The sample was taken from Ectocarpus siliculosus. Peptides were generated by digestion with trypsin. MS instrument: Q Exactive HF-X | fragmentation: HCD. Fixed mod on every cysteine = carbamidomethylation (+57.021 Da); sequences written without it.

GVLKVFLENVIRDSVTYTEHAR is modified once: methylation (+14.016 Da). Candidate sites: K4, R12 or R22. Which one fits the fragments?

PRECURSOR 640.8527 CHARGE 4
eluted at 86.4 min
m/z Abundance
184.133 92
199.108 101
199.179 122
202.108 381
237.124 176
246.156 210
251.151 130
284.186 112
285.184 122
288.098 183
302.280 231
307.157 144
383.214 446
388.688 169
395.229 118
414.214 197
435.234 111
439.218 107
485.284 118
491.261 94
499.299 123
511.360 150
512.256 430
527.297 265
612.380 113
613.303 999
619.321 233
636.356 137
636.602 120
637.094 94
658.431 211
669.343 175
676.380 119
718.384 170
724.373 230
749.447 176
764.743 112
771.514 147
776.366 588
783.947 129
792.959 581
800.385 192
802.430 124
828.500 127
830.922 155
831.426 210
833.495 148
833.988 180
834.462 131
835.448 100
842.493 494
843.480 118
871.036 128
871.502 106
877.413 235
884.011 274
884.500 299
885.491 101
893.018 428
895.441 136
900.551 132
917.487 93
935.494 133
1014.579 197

The position is K4, as in GVLK(+14.02)VFLENVIRDSVTYTEHAR. The signal assigned to b6 at 658.431, y12++ at 724.373 and y14++ at 830.922 is compatible with K4 and not with R12. What is seen for y5 at 613.303, y6 at 776.366 and b14++ at 792.959 fits K4 and does not fit R22.

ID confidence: very strong
Ions assigned:
y2 246.156
y3 383.214
y4 512.256
y5 613.303
y5++ 307.157
y6 776.366
y6++ 388.688
y7 877.413
y7++ 439.218
y12++ 724.373
y14++ 830.922
y15++ 895.441
b5 511.360
b6 658.431
b7 771.514
b8 900.551
b13++ 749.447
b14++ 792.959
b15++ 842.493
b16++ 893.018
b14-H2O++ 783.947
b15-H2O++ 833.495
b15-NH3++ 833.988
b16-H2O++ 884.011
b16-NH3++ 884.500
precursor-H2O++++ 636.356
precursor-NH3++++ 636.602
y14++ isotope 831.426